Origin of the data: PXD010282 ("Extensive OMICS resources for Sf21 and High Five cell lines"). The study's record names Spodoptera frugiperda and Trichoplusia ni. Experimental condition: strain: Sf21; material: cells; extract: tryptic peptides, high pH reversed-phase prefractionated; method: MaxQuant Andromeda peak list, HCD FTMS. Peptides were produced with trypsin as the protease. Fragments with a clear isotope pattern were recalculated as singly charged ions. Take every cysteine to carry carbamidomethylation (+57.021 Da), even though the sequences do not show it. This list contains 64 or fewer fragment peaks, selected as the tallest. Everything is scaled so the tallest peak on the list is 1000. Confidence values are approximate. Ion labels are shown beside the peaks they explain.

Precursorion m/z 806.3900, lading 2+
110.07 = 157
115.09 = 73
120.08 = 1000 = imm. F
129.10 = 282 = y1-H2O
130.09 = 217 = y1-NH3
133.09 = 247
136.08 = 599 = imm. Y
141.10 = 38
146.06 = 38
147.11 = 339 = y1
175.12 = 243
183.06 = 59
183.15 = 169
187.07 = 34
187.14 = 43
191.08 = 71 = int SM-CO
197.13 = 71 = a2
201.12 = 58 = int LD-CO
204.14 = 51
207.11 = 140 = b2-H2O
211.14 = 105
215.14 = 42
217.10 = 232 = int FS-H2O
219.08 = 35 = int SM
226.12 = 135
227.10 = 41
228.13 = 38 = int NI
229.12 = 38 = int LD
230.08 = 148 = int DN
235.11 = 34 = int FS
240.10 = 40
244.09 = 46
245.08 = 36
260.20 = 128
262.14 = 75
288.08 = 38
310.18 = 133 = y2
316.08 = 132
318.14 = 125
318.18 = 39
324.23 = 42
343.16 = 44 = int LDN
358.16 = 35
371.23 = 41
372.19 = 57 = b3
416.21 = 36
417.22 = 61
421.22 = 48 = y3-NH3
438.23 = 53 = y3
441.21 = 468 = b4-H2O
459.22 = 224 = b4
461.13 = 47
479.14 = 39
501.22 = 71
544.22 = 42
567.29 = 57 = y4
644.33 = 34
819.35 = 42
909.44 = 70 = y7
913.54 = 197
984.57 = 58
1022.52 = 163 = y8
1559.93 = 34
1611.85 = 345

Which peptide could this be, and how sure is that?
(pyro)-QIFSMLDNIEQYK
How sure: 0.99